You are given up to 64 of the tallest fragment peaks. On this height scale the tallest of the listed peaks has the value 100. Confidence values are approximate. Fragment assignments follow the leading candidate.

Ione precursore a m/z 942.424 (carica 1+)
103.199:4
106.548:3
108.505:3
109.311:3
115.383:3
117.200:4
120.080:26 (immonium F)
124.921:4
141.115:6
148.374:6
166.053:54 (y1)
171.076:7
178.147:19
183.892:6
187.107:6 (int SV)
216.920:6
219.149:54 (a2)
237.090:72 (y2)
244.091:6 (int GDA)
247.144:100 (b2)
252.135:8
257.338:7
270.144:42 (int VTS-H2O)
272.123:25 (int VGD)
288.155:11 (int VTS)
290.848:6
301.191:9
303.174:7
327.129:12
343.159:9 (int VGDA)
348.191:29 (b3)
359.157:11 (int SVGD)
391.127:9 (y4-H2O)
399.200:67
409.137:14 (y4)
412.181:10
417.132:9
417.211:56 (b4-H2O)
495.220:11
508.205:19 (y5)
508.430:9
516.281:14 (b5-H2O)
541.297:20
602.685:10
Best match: FVTSVGDAM[Oxidation]
Probability: 99%
Runners-up: none close
Elemental formula: C40H63N9O15S; Protein match: Pogo transposable element with ZNF domain (POGZ, Q7Z3K3); Protein positions: 822-830; Organism: Homo sapiens

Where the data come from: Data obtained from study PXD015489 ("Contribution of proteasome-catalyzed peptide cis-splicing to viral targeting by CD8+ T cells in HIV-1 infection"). Sample from Homo sapiens. Sample conditions: strain: CD4.221 HLA-C*03:03 transfectant; material: B cell line cells; treatment: HIV-1 NL4-3 infection; extract: HLA class I-bound peptides (W6/32 immunoprecipitation). Peptides analyzed as is, no protease digest. MS instrument: Orbitrap Fusion Lumos.